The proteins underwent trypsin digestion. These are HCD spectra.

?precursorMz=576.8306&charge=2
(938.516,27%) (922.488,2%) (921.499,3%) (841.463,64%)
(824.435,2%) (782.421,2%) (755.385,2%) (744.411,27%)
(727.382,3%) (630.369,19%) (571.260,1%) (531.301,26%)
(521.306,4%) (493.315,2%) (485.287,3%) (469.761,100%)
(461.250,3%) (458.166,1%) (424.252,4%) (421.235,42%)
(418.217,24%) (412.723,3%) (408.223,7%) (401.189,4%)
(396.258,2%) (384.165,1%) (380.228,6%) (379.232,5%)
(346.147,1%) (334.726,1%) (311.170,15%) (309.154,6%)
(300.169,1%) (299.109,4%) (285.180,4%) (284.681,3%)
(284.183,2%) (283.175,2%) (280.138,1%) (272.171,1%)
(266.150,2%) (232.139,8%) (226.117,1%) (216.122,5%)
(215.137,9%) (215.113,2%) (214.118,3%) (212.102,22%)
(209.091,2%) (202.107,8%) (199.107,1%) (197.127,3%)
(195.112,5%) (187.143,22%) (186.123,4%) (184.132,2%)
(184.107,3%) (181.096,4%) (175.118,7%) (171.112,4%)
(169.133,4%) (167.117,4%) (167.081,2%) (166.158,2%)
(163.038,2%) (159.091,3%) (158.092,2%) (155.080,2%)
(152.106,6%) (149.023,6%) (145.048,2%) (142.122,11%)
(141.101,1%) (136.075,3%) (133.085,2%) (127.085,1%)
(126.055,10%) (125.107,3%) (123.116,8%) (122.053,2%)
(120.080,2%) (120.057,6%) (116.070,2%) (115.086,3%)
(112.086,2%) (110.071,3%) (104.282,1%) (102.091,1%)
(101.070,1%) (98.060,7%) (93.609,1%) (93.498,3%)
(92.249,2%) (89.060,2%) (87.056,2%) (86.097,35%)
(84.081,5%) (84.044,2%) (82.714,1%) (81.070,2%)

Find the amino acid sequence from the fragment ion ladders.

The precursor has m/z 576.8306 and charge 2+, which gives a neutral mass of 1151.647 Da.

Stepping through the y ions from the C-terminus, beginning from water plus a proton (19.018):
y1 175.118: +156.100 = R
y2 232.139: +57.021 = G
y3 418.217: +186.078 = W
y4 531.301: +113.084 = L/I
y5 630.369: +99.068 = V
y6 744.411: +114.042 = N
y7 841.463: +97.052 = P
y8 938.516: +97.053 = P
The last y ion falls 214.14 short of MH+, which corresponds to a gap that could be L/I + T

These singly charged ions give only part of the sequence: (214.14 Da)PPNVLWGR. L is written for L/I.

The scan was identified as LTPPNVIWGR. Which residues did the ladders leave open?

- LT: calculated 214.132, observed 214.14
The whole peptide comes to 1151.645 Da, against 1151.647 measured.

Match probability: 0.99
Matched peaks:
m/z 86.097: L/I immonium
m/z 87.056: N immonium
m/z 112.086: R-NH3 immonium
m/z 158.092: y1-NH3
m/z 159.091: W immonium
m/z 167.117: internal PP-CO
m/z 171.112: internal TP-CO
m/z 175.118: y1
m/z 181.096: internal TP-H2O
m/z 184.107: internal PN-CO
m/z 186.123: internal NV-CO
m/z 187.143: a2
m/z 195.112: internal PP
m/z 197.127: b2-H2O
m/z 199.107: internal TP
m/z 212.102: internal PN
m/z 214.118: internal NV
m/z 215.113: y2-NH3
m/z 215.137: b2
m/z 232.139: y2
m/z 300.169: internal IW
m/z 309.154: internal PPN
m/z 311.170: internal PNV
m/z 401.189: y3-NH3
m/z 408.223: internal PPNV
m/z 412.723: y7-NH3 2+
m/z 418.217: y3
m/z 421.235: y7 2+
m/z 424.252: internal PNVI
m/z 461.250: y8-NH3 2+
m/z 469.761: y8 2+
m/z 521.306: internal PPNVI
m/z 531.301: y4
m/z 630.369: y5
m/z 727.382: y6-NH3
m/z 744.411: y6
m/z 824.435: y7-NH3
m/z 841.463: y7
m/z 938.516: y8